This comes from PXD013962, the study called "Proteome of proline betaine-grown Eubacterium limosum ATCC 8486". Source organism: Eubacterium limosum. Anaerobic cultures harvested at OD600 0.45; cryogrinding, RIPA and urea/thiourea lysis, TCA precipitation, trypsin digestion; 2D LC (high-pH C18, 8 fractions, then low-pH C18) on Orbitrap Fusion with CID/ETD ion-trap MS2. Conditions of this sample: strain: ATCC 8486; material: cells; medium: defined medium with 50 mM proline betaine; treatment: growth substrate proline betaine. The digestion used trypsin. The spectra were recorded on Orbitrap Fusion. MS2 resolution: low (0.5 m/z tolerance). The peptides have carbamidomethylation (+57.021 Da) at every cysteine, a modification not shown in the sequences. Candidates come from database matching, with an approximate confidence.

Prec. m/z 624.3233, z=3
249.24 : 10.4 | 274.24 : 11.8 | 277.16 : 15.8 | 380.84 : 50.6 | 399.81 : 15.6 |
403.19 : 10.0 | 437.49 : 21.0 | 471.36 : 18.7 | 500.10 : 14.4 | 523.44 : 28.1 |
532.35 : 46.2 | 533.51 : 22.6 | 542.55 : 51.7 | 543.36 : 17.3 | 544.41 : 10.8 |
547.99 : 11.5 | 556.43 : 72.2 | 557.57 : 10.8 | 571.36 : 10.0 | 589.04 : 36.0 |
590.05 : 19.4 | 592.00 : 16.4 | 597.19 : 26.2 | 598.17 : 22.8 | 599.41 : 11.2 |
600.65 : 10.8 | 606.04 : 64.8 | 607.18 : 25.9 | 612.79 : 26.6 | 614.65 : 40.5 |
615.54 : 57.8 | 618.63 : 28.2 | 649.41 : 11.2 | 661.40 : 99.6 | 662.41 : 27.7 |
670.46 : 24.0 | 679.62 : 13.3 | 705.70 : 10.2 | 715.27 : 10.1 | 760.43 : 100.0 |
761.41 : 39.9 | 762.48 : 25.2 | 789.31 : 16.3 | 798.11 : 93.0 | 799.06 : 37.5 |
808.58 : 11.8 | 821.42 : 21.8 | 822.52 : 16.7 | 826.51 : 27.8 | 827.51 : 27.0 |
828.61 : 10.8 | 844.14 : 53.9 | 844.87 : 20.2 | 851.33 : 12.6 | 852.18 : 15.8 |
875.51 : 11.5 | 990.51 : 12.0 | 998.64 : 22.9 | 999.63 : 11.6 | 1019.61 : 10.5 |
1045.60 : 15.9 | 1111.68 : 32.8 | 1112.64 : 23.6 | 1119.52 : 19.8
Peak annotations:
274.24,y2
403.19,y3
532.35,y4
661.40,y5
760.43,y6
380.84,y6++
437.49,y7++
1045.60,y9
523.44,y9++
798.11,y14++
277.16,b2
826.51,b7
471.36,b8++
998.64,b9
500.10,b9++
1111.68,b10
556.43,b10++
606.04,b11++
670.46,b12++
249.24,a2
618.63,p-H2O+++
662.41,y5 isotope
761.41,y6 isotope
999.63,b9 isotope
1112.64,b10 isotope
What it could be: {"YLIEHAVN(+0.98)GIVEEEVR": "98%"}
Formula: C83H131N21O28; Calculated monoisotopic mass: 1869.9472 Da; Bonds covered: 9 of 15; Precursor neutral mass: 1869.948 Da; Residues whose order the peaks leave open: Y1-L2, I3-V7, V15-R16